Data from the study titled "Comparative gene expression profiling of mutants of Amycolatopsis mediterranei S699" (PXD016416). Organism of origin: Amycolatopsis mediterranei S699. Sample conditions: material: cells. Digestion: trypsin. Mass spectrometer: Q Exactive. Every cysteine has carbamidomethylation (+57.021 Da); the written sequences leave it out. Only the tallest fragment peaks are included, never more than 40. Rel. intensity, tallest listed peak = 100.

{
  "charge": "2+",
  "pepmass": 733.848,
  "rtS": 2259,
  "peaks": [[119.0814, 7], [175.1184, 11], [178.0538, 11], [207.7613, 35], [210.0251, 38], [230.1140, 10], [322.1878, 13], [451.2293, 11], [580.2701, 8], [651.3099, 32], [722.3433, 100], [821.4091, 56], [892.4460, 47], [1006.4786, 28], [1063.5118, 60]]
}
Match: SSTQGNAVAAEEFR (firm, 99%)
Modified residues: none; Calculated mass: 1465.6797 Da; Share of listed intensity explained: 81%; Backbone bonds with an ion: 10 of 13; Source protein: Polyphosphate kinase (ppk, A0A9R0U781); Residues: 79-92; Taxon: Amycolatopsis mediterranei; Residues the ladder does not order: S1-Q4
Labelled peaks: 175.1184 -> y1 | 322.1878 -> y2 | 451.2293 -> y3 | 580.2701 -> y4 | 651.3099 -> y5 | 722.3433 -> y6 | 821.4091 -> y7 | 892.4460 -> y8 | 1006.4786 -> y9 | 1063.5118 -> y10 | 230.1140 -> int(TQ)